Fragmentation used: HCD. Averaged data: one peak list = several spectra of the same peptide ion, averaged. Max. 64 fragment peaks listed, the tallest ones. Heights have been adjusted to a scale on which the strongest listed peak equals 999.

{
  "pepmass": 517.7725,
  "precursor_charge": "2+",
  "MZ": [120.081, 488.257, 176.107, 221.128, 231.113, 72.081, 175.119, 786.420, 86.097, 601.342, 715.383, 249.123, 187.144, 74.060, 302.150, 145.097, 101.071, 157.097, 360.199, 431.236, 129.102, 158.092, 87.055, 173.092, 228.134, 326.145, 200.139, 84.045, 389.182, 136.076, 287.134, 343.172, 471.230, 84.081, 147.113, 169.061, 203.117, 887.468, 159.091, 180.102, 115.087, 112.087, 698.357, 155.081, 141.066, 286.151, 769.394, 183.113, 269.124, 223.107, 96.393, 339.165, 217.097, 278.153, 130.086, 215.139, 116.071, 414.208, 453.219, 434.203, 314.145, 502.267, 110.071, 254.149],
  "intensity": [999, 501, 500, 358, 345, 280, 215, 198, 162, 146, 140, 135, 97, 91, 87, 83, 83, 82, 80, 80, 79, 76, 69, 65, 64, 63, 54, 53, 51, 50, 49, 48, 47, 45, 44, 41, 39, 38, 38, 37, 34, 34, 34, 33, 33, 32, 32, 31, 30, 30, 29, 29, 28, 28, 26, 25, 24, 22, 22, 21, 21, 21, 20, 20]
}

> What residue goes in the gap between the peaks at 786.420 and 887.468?
The gap equals 101.048 and corresponds to threonine (T), which has a residue mass of 101.048.

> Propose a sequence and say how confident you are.
FTANLGAGQR
Estimated probability: 99%

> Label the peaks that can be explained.
immonium T 74.060 | immonium Q-NH3 84.045 | immonium L/I 86.097 | immonium N 87.055 | immonium Q 101.071 | immonium R-NH3 112.087 | immonium F 120.081 | int. TA-CO 145.097 | int. TA-H2O 155.081 | y1-NH3 158.092 | int. TA 173.092 | y1 175.119 | int. NL-CO 200.139 | a2 221.128 | int. NL 228.134 | b2-H2O 231.113 | b2 249.123 | int. TAN-H2O 269.124 | y2-NH3 286.151 | int. TAN 287.134 | b3-H2O 302.150 | int. GAGQ 314.145 | y3-NH3 343.172 | y3 360.199 | y4-NH3 414.208 | y4 431.236 | b4 434.203 | y5-NH3 471.230 | y5 488.257 | y6 601.342 | y7-NH3 698.357 | y7 715.383 | y8-NH3 769.394 | y8 786.420 | y9 887.468

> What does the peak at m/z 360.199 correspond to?
The signal at m/z 360.199 is annotated y3: the last 3 residues (GQR), charge 1+.

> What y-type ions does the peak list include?
y1, y3, y4, y5, y6, y7, y8 and y9.

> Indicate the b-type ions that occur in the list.
b2 and b4.